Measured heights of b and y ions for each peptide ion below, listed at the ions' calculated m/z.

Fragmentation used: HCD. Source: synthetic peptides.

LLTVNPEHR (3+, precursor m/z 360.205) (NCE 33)
156.593 2 y2++
175.119 45 y1
227.175 11 b2
269.640 26 y4++
312.178 63 y2
326.662 9 y5++
328.223 2 b3
441.220 13 y3
538.273 100 y4
652.316 78 y5
751.385 17 y6
852.432 6 y7

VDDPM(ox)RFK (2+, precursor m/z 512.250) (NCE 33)
147.113 7 y1
215.103 28 b2
294.181 3 y2
330.130 22 b3
347.689 100 y5++
405.202 33 y6++
450.282 6 y3
462.716 22 y7++
597.318 6 y4
694.370 69 y5
730.319 3 b6
809.397 17 y6
877.387 2 b7
924.424 23 y7

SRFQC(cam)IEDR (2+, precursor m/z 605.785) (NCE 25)
175.119 100 y1
290.146 100 y2
921.425 100 b7
1036.452 100 b8

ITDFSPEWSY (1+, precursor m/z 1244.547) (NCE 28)
215.139 2 b2
269.113 2 y2
330.166 5 b3
455.193 20 y3
477.234 3 b4
564.266 11 b5
584.235 1 y4
661.319 3 b6
681.288 100 y5
768.320 14 y6
790.362 11 b7
976.441 15 b8
1063.473 8 b9

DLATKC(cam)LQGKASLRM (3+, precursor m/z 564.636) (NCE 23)
150.058 6 y1
229.118 45 b2
300.155 18 b3
353.207 5 y6++
381.718 10 y7++
401.203 7 b4
419.243 2 y3
445.747 3 y8++
465.739 3 b8++
494.250 2 b9++
502.289 3 y9++
506.276 11 y4
558.298 10 b10++
577.313 35 y5
582.305 27 y10++
593.816 10 b11++
646.352 27 y11++
696.876 63 y12++
732.395 100 y13++
762.429 13 y7
802.413 4 b7
930.471 6 b8

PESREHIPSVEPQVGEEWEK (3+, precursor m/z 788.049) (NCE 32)
147.113 5 y1
227.103 3 b2
276.155 5 y2
368.672 28 b6++
425.214 26 b7++
462.235 8 y3
470.236 2 b4
473.741 6 b8++
517.257 17 b9++
551.264 35 y9++
566.791 8 b10++
591.277 9 y4
599.278 3 b5
631.312 34 b11++
679.839 3 b12++
720.320 5 y5
736.337 49 b6
743.868 6 b13++
757.362 25 y13++
777.341 33 y6
793.402 3 b14++
849.421 100 b7
876.410 25 y7
886.434 2 b16++
950.955 3 b17++
1004.468 6 y8
1033.506 2 b9
1068.521 2 y18++
1101.521 75 y9
1132.575 5 b10
1230.564 10 y10
1261.617 21 b11
1329.632 2 y11
1416.664 3 y12
1513.717 8 y13

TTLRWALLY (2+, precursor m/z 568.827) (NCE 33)
182.081 37 y1
203.103 2 b2
295.165 18 y2
365.206 4 b6++
408.249 2 y3
421.748 2 b7++
472.288 6 b4
658.367 3 b5
729.404 31 b6
821.467 3 y6
842.488 100 b7
934.551 8 y7
955.572 37 b8

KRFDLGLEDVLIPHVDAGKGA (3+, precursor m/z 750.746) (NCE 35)
147.076 6 y2
275.171 5 y3
285.203 2 b2
332.193 6 y4
359.206 2 b6++
377.696 16 y8++
403.230 12 y5
415.748 8 b7++
426.222 42 y9++
480.269 8 b8++
482.764 4 y10++
518.257 19 y6
537.783 100 b9++
547.299 15 b4
587.317 31 b10++
617.325 21 y7
643.859 12 b11++
660.383 8 b5
700.401 5 b12++
717.404 12 b6
754.384 15 y8
817.457 2 b14++
830.488 11 b7
851.437 77 y9
924.504 2 b16++
959.531 8 b8
964.521 10 y10
988.534 2 b18++
1074.558 46 b9
1077.605 4 y11
1173.626 17 b10
1286.710 18 b11
1399.794 9 b12

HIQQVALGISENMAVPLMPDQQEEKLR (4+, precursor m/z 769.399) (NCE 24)
339.190 5 b6++
424.243 14 b8++
480.785 10 b9++
495.257 10 y12+++
524.301 5 b10++
571.794 10 y9++
606.336 10 b5
637.314 10 y10++
645.844 10 b12++
677.373 19 b6
711.364 19 b13++
742.382 100 y12++
743.373 38 y19+++
790.457 14 b7
791.917 24 y13++
827.435 38 y14++
847.478 33 b8
892.955 10 y15++
949.977 14 y16++
960.562 19 b9
1014.498 5 y17++
1058.014 10 y18++
1142.580 14 y9
1483.757 10 y12

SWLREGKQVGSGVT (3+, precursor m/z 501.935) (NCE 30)
120.066 100 y1
219.134 3 y2
274.119 31 b2
387.203 4 b3
429.235 1 b7++
493.264 10 b8++
542.799 8 b9++
543.304 14 b4
559.302 3 y11++
571.309 6 b10++
614.825 4 b11++
615.844 9 y12++
643.336 32 b12++
647.336 2 y7
672.346 7 b5
692.870 13 b13++
729.368 7 b6
857.463 9 b7
985.521 5 b8
1084.590 4 b9
1141.611 1 b10
1285.665 1 b12

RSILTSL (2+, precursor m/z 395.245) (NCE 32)
132.102 100 y1
219.134 92 y2
244.140 13 b2
286.182 4 b5++
357.224 97 b3
470.309 93 b4
571.356 50 b5
658.388 45 b6

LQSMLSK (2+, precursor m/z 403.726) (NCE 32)
147.113 26 y1
234.145 95 y2
242.150 24 b2
329.182 7 b3
347.229 46 y3
460.222 3 b4
478.269 15 y4
565.301 100 y5
693.360 32 y6

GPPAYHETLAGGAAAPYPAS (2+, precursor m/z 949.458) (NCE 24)
274.140 100 y3
437.203 5 y4
534.256 66 y5
605.293 16 y6
611.796 3 b13++
623.294 1 b6
647.315 7 b14++
676.330 3 y7
682.833 11 b15++
731.360 7 b16++
747.367 1 y8
752.336 3 b7
804.389 3 y9
812.891 13 b17++
853.384 2 b8
861.410 8 y10
896.936 11 b19++
920.947 2 y19++
932.447 2 y11
966.468 6 b9
1037.505 10 b10
1094.526 3 b11
1151.548 3 b12
1222.585 8 b13
1293.622 16 b14
1364.659 60 b15
1624.775 22 b17